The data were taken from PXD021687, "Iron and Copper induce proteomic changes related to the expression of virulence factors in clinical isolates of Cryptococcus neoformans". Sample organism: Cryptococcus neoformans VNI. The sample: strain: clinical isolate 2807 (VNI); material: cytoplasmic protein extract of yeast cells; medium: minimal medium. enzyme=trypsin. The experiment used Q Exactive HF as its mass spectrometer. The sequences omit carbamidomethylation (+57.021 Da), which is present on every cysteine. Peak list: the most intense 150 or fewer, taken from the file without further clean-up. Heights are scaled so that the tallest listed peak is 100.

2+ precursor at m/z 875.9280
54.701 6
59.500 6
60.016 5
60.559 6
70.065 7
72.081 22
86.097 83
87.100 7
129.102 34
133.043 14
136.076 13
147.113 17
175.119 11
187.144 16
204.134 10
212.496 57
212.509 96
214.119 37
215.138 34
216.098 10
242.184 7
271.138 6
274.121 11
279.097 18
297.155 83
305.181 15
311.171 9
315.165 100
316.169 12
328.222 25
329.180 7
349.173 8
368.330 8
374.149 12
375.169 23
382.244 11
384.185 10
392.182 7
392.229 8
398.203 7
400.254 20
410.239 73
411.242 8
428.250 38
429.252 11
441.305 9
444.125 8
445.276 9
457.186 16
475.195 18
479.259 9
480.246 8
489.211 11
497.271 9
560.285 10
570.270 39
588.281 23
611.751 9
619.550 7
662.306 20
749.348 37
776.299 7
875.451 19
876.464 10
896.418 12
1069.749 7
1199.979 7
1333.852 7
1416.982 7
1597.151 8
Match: VNTICPGIFPSEMTGK
Probability correct: 0.99
Error: -0.9 ppm
Explained intensity: 63%
Bond coverage: 9 of 15
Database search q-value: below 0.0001
Taxon: Cryptococcus neoformans
Order taken from the database: V1-N2, P6-I8, P10-M13
Peak annotations: 70.07 is P immonium; 72.08 is V immonium; 86.10 is L/I immonium; 87.10 is L/I immonium M+1; 129.10 is y1-H2O; 133.04 is C(cam) immonium; 147.11 is y1; 187.14 is TI-CO internal; 204.13 is y2; 214.12 is b2; 215.14 is TI internal; 216.10 is NT internal; 274.12 is IC internal; 297.16 is b3-H2O; 305.18 is y3; 311.17 is NTI-H2O internal; 315.17 is b3; 316.17 is b3 M+1; 329.18 is NTI internal; 375.17 is TIC internal; 400.25 is a4; 410.24 is b4-H2O; 411.24 is b4-H2O M+1; 428.25 is b4; 429.25 is b4 M+1; 489.21 is NTIC internal; 560.29 is a5; 570.27 is b5-H2O; 588.28 is b5; 662.31 is y12^2; 749.35 is y7; 896.42 is y8